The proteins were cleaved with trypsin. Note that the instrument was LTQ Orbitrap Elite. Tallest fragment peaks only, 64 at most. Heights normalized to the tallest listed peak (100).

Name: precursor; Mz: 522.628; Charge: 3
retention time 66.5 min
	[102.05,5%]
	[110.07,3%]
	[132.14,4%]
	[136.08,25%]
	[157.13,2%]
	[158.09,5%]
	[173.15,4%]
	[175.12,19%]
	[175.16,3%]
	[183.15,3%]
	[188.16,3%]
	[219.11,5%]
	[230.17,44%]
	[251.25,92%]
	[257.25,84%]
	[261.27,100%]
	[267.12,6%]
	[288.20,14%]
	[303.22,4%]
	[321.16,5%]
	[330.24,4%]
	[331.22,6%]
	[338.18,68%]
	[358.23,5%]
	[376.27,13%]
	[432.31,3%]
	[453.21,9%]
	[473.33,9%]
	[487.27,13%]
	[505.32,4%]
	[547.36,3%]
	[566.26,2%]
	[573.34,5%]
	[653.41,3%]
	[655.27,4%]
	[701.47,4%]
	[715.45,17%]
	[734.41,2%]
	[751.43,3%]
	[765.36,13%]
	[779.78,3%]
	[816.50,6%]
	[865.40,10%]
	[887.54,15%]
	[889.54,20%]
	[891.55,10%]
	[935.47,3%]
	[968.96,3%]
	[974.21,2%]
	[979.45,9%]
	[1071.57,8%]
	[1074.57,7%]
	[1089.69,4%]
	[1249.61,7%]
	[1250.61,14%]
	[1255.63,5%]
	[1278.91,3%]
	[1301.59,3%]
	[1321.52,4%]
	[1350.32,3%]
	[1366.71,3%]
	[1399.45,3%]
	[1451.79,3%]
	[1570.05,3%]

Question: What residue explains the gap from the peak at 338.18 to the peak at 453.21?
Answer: Spacing 115.03 -> aspartate (D), residue mass 115.03.

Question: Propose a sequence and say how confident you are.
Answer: [TMT6plex]-K[TMT6plex]NPISDDYR
Reliability: 99%

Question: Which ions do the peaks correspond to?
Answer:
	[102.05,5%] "unassigned"
	[110.07,3%] "unassigned"
	[132.14,4%] "unassigned"
	[136.08,25%] "imm(Y)"
	[157.13,2%] "unassigned"
	[158.09,5%] "y1-NH3"
	[173.15,4%] "unassigned"
	[175.12,19%] "y1"
	[175.16,3%] "unassigned"
	[183.15,3%] "unassigned"
	[188.16,3%] "unassigned"
	[219.11,5%] "unassigned"
	[230.17,44%] "tag ion"
	[251.25,92%] "unassigned"
	[257.25,84%] "unassigned"
	[261.27,100%] "unassigned"
	[267.12,6%] "unassigned"
	[288.20,14%] "unassigned"
	[303.22,4%] "unassigned"
	[321.16,5%] "y2-NH3"
	[330.24,4%] "unassigned"
	[331.22,6%] "unassigned"
	[338.18,68%] "y2"
	[358.23,5%] "unassigned"
	[376.27,13%] "unassigned"
	[432.31,3%] "unassigned"
	[453.21,9%] "y3"
	[473.33,9%] "unassigned"
	[487.27,13%] "unassigned"
	[505.32,4%] "unassigned"
	[547.36,3%] "unassigned"
	[566.26,2%] "unassigned"
	[573.34,5%] "unassigned"
	[653.41,3%] "unassigned"
	[655.27,4%] "y5"
	[701.47,4%] "b2"
	[715.45,17%] "unassigned"
	[734.41,2%] "unassigned"
	[751.43,3%] "unassigned"
	[765.36,13%] "unassigned"
	[779.78,3%] "unassigned"
	[816.50,6%] "unassigned"
	[865.40,10%] "y7"
	[887.54,15%] "unassigned"
	[889.54,20%] "unassigned"
	[891.55,10%] "unassigned"
	[935.47,3%] "unassigned"
	[968.96,3%] "unassigned"
	[974.21,2%] "unassigned"
	[979.45,9%] "y8"
	[1071.57,8%] "unassigned"
	[1074.57,7%] "unassigned"
	[1089.69,4%] "unassigned"
	[1249.61,7%] "unassigned"
	[1250.61,14%] "unassigned"
	[1255.63,5%] "unassigned"
	[1278.91,3%] "unassigned"
	[1301.59,3%] "unassigned"
	[1321.52,4%] "unassigned"
	[1350.32,3%] "unassigned"
	[1366.71,3%] "unassigned"
	[1399.45,3%] "unassigned"
	[1451.79,3%] "unassigned"
	[1570.05,3%] "unassigned"